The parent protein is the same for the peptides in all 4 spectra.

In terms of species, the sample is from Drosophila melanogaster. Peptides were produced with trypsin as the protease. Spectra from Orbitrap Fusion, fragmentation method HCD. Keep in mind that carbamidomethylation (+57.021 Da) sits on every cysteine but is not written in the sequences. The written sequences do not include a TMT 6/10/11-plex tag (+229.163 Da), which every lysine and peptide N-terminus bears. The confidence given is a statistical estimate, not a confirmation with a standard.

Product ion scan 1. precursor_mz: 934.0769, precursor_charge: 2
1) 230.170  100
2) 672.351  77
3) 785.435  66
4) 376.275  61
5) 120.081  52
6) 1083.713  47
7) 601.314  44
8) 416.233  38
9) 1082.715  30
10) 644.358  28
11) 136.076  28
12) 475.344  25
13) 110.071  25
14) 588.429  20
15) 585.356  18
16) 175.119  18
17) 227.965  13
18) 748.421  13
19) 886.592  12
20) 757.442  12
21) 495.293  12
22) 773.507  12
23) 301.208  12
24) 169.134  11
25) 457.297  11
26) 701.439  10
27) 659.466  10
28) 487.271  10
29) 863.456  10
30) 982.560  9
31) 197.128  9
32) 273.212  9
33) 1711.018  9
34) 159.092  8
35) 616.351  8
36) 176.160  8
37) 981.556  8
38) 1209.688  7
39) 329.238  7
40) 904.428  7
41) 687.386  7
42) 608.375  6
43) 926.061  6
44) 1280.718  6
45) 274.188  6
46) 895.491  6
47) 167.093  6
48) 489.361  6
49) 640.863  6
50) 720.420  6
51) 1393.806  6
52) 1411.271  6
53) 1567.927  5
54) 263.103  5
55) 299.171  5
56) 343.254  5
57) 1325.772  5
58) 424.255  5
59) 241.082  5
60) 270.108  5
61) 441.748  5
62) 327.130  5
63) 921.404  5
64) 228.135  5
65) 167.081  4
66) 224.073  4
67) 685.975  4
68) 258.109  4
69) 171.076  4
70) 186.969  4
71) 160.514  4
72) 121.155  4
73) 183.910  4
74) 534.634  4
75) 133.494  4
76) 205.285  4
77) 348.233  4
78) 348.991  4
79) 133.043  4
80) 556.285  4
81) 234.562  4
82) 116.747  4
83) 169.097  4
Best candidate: ADANALPVLNALVK, probability 99%
Peak annotations:
- 376.275: y1
- 475.344: y2
- 588.429: y3
- 659.466: y4
- 773.507: y5
- 886.592: y6
- 1082.715: y8
- 301.208: b1
- 416.233: b2
- 487.271: b3
- 601.314: b4
- 672.351: b5
- 785.435: b6
- 981.556: b8
- 273.212: a1
- 644.358: a5
- 757.442: a6
- 299.171: int(NAL)
- 424.255: int(PVLN)
- 495.293: int(PVLNA)
- 608.375: int(PVLNAL)
- 230.170: cleaved tag

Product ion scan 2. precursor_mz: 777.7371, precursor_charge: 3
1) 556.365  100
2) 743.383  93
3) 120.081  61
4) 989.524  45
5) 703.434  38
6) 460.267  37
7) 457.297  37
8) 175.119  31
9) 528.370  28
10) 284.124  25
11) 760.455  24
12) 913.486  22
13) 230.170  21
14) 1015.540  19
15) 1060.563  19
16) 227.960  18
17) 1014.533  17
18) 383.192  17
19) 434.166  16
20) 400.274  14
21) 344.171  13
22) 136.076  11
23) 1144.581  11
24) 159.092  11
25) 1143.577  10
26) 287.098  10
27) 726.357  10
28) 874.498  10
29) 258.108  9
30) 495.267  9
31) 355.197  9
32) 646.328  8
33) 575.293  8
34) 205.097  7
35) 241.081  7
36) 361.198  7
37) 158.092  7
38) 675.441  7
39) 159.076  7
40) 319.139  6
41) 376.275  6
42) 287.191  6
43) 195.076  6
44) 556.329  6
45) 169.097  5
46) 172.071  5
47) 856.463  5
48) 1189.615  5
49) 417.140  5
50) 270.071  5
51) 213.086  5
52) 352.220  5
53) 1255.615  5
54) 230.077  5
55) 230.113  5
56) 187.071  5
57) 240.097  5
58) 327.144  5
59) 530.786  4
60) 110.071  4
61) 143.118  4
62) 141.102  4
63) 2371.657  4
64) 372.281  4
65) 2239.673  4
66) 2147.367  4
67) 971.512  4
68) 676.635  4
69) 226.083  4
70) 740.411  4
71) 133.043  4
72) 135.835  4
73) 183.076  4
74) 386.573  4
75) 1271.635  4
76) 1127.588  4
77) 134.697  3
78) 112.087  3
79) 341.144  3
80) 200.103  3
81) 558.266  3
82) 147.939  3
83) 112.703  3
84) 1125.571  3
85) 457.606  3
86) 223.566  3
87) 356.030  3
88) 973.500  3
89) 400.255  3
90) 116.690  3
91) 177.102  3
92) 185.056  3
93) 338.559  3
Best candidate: GIGVFGNDAQETGIPADVWR, probability 99%
Peak annotations:
- 175.119: y1
- 361.198: y2
- 460.267: y3
- 575.293: y4
- 646.328: y5
- 743.383: y6
- 856.463: y7
- 913.486: y8
- 1014.533: y9
- 1143.577: y10
- 1271.635: y11
- 287.191: b1
- 400.274: b2
- 457.297: b3
- 556.365: b4
- 703.434: b5
- 760.455: b6
- 874.498: b7
- 989.524: b8
- 1060.563: b9
- 158.092: y1-NH3
- 344.171: y2-NH3
- 558.266: y4-NH3
- 726.357: y6-NH3
- 1125.571: y10-H2O
- 971.512: b8-H2O
- 372.281: a2
- 528.370: a4
- 675.441: a5
- 141.102: int(PA-CO)
- 159.076: int(TG)
- 169.097: int(PA)
- 172.071: int(GN)
- 177.102: int(FG-CO)
- 187.071: int(DA)
- 200.103: int(AQ)
- 205.097: int(FG)
- 230.077: int(ND)
- 230.113: int(QE-CO)
- 240.097: int(QE-H2O)
- 258.108: int(QE)
- 284.124: int(PAD)
- 287.098: int(GND)
- 319.139: int(FGN)
- 383.192: int(PADV)
- 434.166: int(FGND)
- 112.087: imm R-NH3
- 120.081: imm F
- 159.092: imm W
- 230.170: cleaved tag
- 1015.540: y9 iso1
- 1144.581: y10 iso1

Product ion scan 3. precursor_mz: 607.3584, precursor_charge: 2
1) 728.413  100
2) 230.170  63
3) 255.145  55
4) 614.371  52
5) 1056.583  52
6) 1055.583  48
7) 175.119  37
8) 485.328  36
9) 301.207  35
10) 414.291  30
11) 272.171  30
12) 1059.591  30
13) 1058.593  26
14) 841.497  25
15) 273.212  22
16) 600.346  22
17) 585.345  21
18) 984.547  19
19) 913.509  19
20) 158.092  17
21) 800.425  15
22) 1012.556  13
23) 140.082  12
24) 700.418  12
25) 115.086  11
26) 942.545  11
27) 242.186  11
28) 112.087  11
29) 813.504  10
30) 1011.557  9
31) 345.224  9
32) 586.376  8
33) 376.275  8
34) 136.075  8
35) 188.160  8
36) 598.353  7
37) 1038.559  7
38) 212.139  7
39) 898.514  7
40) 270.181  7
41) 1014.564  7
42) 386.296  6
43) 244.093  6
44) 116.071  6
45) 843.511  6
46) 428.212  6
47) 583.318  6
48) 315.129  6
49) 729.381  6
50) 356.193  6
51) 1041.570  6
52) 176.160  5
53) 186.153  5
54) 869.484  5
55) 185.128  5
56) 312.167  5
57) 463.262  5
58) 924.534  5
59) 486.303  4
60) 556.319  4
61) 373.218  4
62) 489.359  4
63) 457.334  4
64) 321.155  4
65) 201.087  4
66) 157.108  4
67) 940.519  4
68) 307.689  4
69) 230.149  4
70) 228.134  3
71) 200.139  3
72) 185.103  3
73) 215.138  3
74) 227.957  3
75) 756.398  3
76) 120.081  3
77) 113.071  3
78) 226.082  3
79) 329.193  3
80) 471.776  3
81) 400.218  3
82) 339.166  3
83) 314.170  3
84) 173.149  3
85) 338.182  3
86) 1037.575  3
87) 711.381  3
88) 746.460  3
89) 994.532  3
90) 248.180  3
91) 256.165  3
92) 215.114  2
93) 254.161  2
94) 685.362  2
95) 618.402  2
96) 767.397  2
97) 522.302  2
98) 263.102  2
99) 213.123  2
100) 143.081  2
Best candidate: ALAENLTPR, probability 99%
Peak annotations:
- 175.119: y1
- 272.171: y2
- 373.218: y3
- 486.303: y4
- 600.346: y5
- 800.425: y7
- 913.509: y8
- 301.207: b1
- 414.291: b2
- 485.328: b3
- 614.371: b4
- 728.413: b5
- 841.497: b6
- 942.545: b7
- 157.108: y1-H2O
- 158.092: y1-NH3
- 254.161: y2-H2O
- 255.145: y2-NH3
- 356.193: y3-NH3
- 583.318: y5-NH3
- 711.381: b5-NH3
- 924.534: b7-H2O
- 273.212: a1
- 386.296: a2
- 457.334: a3
- 586.376: a4
- 700.418: a5
- 813.504: a6
- 598.353: precursor-H2O²⁺
- 185.128: int(LA)
- 200.139: int(NL-CO)
- 201.087: int(AE)
- 215.138: int(LT)
- 226.082: int(EN-H2O)
- 228.134: int(NL)
- 244.093: int(EN)
- 314.170: int(LAE)
- 315.129: int(AEN)
- 428.212: int(LAEN)
- 112.087: imm R-NH3
- 230.170: cleaved tag

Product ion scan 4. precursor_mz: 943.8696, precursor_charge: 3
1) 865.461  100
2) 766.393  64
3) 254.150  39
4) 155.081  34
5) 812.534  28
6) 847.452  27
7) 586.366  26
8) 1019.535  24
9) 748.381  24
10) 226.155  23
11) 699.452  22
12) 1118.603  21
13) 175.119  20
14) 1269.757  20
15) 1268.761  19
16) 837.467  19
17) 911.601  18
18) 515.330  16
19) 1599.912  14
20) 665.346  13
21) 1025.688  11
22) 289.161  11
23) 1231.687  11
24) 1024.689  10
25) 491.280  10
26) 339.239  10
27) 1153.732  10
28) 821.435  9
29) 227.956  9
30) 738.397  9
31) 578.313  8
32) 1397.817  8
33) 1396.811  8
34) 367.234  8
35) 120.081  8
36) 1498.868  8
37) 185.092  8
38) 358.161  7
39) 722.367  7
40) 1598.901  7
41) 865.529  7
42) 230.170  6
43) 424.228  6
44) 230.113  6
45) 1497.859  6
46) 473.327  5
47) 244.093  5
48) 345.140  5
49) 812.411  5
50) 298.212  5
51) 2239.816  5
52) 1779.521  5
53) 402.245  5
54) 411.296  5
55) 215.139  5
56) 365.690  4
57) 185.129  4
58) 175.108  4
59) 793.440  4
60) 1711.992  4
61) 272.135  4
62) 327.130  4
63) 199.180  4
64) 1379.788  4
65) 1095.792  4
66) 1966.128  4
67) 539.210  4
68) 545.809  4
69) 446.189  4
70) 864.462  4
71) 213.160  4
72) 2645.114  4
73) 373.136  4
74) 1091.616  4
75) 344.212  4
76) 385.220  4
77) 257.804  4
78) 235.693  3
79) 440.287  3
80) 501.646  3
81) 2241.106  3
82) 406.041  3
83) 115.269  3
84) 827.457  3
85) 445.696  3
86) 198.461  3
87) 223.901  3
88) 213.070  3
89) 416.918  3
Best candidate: NFSSTVPGVITTQDELVLLALINR, probability 99%
Peak annotations:
- 175.119: y1
- 289.161: y2
- 402.245: y3
- 515.330: y4
- 586.366: y5
- 699.452: y6
- 812.534: y7
- 911.601: y8
- 1024.689: y9
- 1153.732: y10
- 1268.761: y11
- 1396.811: y12
- 1497.859: y13
- 1598.901: y14
- 1711.992: y15
- 344.212: b1
- 491.280: b2
- 578.313: b3
- 665.346: b4
- 766.393: b5
- 865.461: b6
- 1019.535: b8
- 1118.603: b9
- 1231.687: b10
- 272.135: y2-NH3
- 385.220: y3-NH3
- 1379.788: y12-NH3
- 748.381: b5-H2O
- 847.452: b6-H2O
- 738.397: a5
- 837.467: a6
- 155.081: int(PG)
- 185.129: int(LA)
- 213.160: int(VI)
- 215.139: int(IT)
- 230.113: int(TQ)
- 244.093: int(QD)
- 254.150: int(VPG)
- 298.212: int(LLA)
- 327.130: int(TQD-H2O)
- 345.140: int(TQD)
- 358.161: int(DEL)
- 367.234: int(PGVI)
- 373.136: int(QDE)
- 411.296: int(LLAL)
- 446.189: int(TTQD)
- 120.081: imm F
- 230.170: cleaved tag
- 1025.688: y9 iso1
- 1269.757: y11 iso1
- 1397.817: y12 iso1
- 1498.868: y13 iso1

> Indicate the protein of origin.
Methionine--tRNA ligase, cytoplasmic (MetRS, A1ZBE9).

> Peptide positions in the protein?
ADANALPVLNALVK (98-111), ALAENLTPR (312-320), GIGVFGNDAQETGIPADVWR (591-610), NFSSTVPGVITTQDELVLLALINR (656-679).

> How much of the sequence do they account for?
Coverage = 67/1022 residues = 7%.